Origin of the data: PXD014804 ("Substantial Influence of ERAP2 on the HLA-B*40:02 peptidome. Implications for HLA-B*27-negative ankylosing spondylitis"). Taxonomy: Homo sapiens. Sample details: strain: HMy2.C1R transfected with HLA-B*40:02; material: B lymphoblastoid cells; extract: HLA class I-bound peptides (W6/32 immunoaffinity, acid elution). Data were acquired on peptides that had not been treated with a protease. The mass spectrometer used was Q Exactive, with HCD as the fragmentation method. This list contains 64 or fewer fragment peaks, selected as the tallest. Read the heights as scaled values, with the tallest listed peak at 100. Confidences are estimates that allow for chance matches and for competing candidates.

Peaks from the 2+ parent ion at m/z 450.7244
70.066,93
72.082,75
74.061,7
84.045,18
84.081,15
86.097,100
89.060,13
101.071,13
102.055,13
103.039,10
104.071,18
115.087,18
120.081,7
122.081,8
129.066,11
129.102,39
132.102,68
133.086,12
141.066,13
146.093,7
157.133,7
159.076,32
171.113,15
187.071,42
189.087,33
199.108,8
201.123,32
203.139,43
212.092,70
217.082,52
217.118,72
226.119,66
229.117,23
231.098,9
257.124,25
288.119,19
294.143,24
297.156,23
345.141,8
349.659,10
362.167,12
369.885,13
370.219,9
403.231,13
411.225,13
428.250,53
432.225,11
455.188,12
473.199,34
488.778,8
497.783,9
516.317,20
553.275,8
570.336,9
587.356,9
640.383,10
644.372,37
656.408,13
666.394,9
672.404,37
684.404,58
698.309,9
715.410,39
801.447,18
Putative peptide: SEAGQPQAL 70%; alternatively GTEGQPQAI 30%
Ions assigned (first sequence): 132.10 = y1, 203.14 = y2, 428.25 = y4, 217.08 = b2, 288.12 = b3, 345.14 = b4, 473.20 = b5, 698.31 = b7, 411.23 = y4-NH3, 455.19 = b5-H2O, 189.09 = a2, 257.12 = int(AGQ), 297.16 = int(PQA), 70.07 = imm. P, 84.05 = imm. E-H2O, 86.10 = imm. L/I, 101.07 = imm. Q, 102.06 = imm. E
Probably mixed in: GEAGAIERV, charge 2, m/z 451.24; its peaks: 187.07 = b2, 403.23 = y3, 516.32 = y4, 587.36 = y5, 644.37 = y6, 715.41 = y7